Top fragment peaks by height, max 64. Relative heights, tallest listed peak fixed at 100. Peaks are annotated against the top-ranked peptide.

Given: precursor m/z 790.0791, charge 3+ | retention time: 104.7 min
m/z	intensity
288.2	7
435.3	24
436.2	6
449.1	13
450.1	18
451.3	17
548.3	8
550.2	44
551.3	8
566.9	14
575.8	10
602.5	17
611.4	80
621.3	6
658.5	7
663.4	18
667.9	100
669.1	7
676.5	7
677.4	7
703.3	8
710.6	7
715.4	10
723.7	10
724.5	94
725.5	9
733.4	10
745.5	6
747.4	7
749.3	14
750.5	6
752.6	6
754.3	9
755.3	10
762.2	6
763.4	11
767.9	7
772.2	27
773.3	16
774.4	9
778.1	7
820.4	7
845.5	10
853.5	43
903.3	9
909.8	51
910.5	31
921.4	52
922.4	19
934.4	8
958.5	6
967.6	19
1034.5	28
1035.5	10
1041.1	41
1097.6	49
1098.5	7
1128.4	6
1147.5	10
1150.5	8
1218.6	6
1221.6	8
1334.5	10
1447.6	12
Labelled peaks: 288.2 y2, 435.3 y3, 436.2 y3 isotope, 550.2 y4, 551.3 y4 isotope, 575.8 b8++, 602.5 b9-H2O++, 611.4 b9++, 663.4 y5, 667.9 b10++, 715.4 b11-H2O++, 724.5 b11++, 749.3 b4, 820.4 b5, 853.5 b13++, 903.3 y7-H2O, 909.8 b14++, 921.4 y7, 922.4 y7 isotope, 934.4 b6, 958.5 b15-H2O++, 967.6 b15++, 1034.5 y8, 1035.5 y8 isotope, 1041.1 b16++, 1097.6 b17++, 1147.5 y9, 1150.5 b8, 1218.6 y10, 1221.6 b9, 1334.5 b10, 1447.6 b11
Rank 1: [TMTpro]-SDLEANSEALIQ[Deamidated]EIDFLR
Confidence in the match: 0.98
Formula: C97[13C]7H167N23[15N]2O37 | Order taken from the database: S1-E4, S7-E8, Q12-E13

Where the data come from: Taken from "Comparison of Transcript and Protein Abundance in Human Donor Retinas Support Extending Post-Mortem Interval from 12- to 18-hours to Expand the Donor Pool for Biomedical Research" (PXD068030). Material from Homo sapiens was analysed. Experimental condition: material: retina (macular punch inferior to fovea); mixed in multiplex: post-mortem interval 12 h and 18 h, 7 donors; fraction: high pH fraction 21% acetonitrile. Digestion of the proteins employed trypsin. MS2 spectra: CID, acquired on Orbitrap Eclipse. Fragment m/z values are accurate only to about 0.5.